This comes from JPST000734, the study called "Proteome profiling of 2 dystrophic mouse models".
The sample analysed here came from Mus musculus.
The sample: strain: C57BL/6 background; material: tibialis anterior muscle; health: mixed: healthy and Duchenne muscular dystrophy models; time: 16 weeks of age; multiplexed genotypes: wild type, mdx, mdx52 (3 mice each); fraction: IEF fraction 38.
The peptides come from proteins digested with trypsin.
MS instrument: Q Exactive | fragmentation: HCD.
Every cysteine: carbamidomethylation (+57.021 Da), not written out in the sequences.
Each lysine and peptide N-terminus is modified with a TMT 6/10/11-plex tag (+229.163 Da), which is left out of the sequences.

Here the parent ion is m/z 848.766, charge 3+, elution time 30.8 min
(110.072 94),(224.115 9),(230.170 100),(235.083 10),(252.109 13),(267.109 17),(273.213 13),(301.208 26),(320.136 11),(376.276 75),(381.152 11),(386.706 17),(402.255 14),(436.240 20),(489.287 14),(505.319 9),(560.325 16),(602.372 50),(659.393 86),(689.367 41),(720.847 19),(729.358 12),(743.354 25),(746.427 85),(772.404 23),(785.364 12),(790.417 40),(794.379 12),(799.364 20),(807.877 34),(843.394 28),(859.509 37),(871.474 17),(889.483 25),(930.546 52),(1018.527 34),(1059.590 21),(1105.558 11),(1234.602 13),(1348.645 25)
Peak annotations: 376.276 [y1+], 505.319 [y2+], 602.372 [y3+], 659.393 [y4+], 746.427 [y5+], 859.509 [y6+], 930.546 [y7+], 1059.590 [y8+], 301.208 [b1+], 402.255 [b2+], 489.287 [b3+], 560.325 [b4+], 689.367 [b5+], 790.417 [b6+], 889.483 [b7+], 1018.527 [b8+], 1105.558 [b9+], 1234.602 [b10+], 1348.645 [b11+], 743.354 [b12++], 807.877 [b13++], 843.394 [b14++], 772.404 [b6-H2O+], 871.474 [b7-H2O+], 799.364 [b13-NH3++], 273.213 [a1+], 224.115 [NH-CO internal], 252.109 [NH internal], 267.109 [HE internal], 381.152 [ENH internal], 110.072 [imm H], 230.170 [tag ion]
Top hit: ATSAETVESENHEALSGPEK - 99%
PTMs: only the fixed ones; Chemical formula: C101[13C]8H176N26[15N]2O41; Calculated monoisotopic mass: 2543.2757 Da; Bonds covered: 19 of 19; Measured neutral mass: 2543.276 Da; Residues whose order the peaks leave open: none